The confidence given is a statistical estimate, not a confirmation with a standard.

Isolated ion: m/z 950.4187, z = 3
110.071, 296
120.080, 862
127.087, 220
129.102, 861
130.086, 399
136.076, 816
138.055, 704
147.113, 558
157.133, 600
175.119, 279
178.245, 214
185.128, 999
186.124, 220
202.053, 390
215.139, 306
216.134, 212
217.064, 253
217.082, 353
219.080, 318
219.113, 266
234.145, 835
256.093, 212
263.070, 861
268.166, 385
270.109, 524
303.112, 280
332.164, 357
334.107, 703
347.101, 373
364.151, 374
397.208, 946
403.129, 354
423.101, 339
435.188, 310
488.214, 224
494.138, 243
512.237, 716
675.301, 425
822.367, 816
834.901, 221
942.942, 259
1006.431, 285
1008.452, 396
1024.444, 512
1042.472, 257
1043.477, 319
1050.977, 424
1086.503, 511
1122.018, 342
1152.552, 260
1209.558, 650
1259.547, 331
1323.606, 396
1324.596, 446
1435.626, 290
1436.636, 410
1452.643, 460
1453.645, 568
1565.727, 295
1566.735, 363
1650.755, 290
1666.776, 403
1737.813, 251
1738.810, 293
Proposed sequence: IAM[Oxidation]DC[Carbamidomethyl]AASEFATLENGKW[Oxidation]FYDYSK
How sure: 75%
Observed mass: 2848.234 Da
Fragment annotation:
110.071, 296 ?
120.080, 862 immonium F
127.087, 220 ?
129.102, 861 y1-H2O
130.086, 399 y1-NH3
136.076, 816 immonium Y
138.055, 704 ?
147.113, 558 y1
157.133, 600 a2
175.119, 279 ?
178.245, 214 ?
185.128, 999 b2
186.124, 220 int(GK)
202.053, 390 ?
215.139, 306 int(TL)
216.134, 212 y2-H2O
217.064, 253 ?
217.082, 353 int(SE)
219.080, 318 int(AM[Oxidation])
219.113, 266 int(FA)
234.145, 835 y2
256.093, 212 ?
263.070, 861 int(M[Oxidation]D)
268.166, 385 b3-CH4SO
270.109, 524 ?
303.112, 280 int(C[Carbamidomethyl]AA)
332.164, 357 b3
334.107, 703 int(AM[Oxidation]D)
347.101, 373 int(DC[Carbamidomethyl]A)
364.151, 374 int(SEF)
397.208, 946 y3
403.129, 354 ?
423.101, 339 int(M[Oxidation]DC[Carbamidomethyl])
435.188, 310 int(ASEF)
488.214, 224 ?
494.138, 243 int(AM[Oxidation]DC[Carbamidomethyl])
512.237, 716 y4
675.301, 425 y5
822.367, 816 y6
834.901, 221 ?
942.942, 259 y15++
1006.431, 285 y7-H2O
1008.452, 396 ?
1024.444, 512 y7
1042.472, 257 y17-NH3++
1043.477, 319 ?
1050.977, 424 y17++
1086.503, 511 y18++
1122.018, 342 y19++
1152.552, 260 ?
1209.558, 650 y9
1259.547, 331 y21++
1323.606, 396 y10
1324.596, 446 ?
1435.626, 290 y11-NH3
1436.636, 410 y11-NH3 13C
1452.643, 460 y11
1453.645, 568 y11 13C
1565.727, 295 y12
1566.735, 363 y12 13C
1650.755, 290 ?
1666.776, 403 y13
1737.813, 251 y14
1738.810, 293 y14 13C

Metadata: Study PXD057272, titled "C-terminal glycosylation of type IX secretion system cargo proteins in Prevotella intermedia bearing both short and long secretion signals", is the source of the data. This sample is of Prevotella intermedia ATCC 25611 = DSM 20706 origin. Sample details: strain: ATCC 25611; medium: brain-heart infusion and tryptic soy broth with hemin, vitamin K and cysteine; time: 24 h growth. Digested with trypsin. Spectra from Orbitrap Fusion Lumos.